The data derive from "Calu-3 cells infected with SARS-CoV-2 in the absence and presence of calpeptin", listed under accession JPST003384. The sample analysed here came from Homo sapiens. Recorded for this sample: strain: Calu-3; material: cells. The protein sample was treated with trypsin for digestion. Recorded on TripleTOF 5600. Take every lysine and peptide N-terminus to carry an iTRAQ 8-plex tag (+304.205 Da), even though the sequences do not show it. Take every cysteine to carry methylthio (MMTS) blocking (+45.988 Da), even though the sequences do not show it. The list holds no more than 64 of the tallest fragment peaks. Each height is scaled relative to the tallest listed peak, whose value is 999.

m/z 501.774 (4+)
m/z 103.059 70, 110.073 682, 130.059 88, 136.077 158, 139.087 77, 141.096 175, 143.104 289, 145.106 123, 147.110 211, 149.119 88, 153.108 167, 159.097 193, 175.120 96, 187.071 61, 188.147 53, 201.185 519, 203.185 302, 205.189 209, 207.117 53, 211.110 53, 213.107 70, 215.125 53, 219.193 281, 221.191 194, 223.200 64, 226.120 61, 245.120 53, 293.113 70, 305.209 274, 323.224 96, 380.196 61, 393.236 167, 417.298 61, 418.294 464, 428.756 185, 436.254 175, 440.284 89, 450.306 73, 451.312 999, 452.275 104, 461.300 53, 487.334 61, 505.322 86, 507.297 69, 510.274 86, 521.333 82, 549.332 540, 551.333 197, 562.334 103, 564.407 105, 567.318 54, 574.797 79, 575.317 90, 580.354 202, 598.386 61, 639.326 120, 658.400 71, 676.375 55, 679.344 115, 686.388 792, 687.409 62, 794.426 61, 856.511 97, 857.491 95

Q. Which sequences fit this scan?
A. LMHVAYEEFEK
Confidence: confident, 99%

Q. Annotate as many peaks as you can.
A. y1 = 451.312; b3 = 686.388; Imm-H = 110.073; b2 = 549.332; b1 = 418.294; cleaved tag = 305.209; y2 = 580.354; b5++ = 428.756; b4++ = 393.236; Imm-Y = 136.077; b8++ = 639.326; b5 = 856.511; b6++ = 510.274; a2 = 521.333; b7++ = 574.797; a3 = 658.400; int YE = 293.113

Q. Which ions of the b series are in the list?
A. b1, b2, b3, b4, b5, b6, b7 and b8.

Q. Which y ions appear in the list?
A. y1 and y2.

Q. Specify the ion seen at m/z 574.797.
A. Peak m/z 574.797 -> b7++: the first 7 residues (LMHVAYE), charge 2+.